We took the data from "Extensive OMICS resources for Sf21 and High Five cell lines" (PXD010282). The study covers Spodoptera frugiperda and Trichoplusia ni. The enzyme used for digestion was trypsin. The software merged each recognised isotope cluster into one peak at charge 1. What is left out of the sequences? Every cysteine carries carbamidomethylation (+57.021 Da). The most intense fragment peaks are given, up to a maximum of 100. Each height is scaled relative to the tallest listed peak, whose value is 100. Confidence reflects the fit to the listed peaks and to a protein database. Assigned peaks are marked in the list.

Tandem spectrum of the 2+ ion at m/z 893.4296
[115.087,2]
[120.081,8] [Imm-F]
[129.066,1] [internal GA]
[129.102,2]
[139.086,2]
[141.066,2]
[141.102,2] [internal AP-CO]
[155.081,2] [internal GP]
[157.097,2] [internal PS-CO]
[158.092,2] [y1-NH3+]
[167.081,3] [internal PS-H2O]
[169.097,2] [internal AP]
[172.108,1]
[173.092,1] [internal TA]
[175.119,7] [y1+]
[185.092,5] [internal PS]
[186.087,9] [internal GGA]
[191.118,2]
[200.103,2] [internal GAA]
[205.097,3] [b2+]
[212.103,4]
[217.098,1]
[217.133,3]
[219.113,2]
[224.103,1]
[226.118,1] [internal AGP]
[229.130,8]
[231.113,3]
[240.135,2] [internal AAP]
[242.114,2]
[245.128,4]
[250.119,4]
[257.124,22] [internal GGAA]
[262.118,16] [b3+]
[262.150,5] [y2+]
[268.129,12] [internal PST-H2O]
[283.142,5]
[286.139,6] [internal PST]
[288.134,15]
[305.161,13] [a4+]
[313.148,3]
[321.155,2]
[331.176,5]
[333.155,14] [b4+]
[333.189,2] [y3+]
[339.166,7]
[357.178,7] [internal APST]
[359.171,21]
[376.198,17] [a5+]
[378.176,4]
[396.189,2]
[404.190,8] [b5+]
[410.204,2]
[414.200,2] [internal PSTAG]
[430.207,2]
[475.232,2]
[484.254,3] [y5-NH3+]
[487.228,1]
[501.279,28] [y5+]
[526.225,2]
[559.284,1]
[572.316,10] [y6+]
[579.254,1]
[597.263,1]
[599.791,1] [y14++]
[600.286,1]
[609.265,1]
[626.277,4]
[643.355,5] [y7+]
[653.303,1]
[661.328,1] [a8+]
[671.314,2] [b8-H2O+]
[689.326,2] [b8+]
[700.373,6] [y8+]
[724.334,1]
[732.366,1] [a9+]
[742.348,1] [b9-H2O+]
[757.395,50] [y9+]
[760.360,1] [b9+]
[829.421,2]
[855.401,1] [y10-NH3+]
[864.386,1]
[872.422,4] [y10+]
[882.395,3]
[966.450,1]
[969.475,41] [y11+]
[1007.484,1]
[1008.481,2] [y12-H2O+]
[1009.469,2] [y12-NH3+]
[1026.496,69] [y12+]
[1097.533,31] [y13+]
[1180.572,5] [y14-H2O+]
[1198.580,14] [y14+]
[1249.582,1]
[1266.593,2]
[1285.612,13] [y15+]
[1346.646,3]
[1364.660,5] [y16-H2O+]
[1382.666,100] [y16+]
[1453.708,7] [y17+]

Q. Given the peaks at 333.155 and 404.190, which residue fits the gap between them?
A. Gap 71.035: alanine (A), residue mass 71.037.

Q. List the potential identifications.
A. FGGAAPSTAGPDGGAAPAASR [secure]

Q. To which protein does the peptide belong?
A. ADP-ribosylation factor GTPase-activating protein 2 (LOC118271031, A0A9R0D700, Spodoptera frugiperda), residues 390 to 410 (shared; other genes: 1).

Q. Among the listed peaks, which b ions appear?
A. b2, b3, b4, b5, b8 and b9.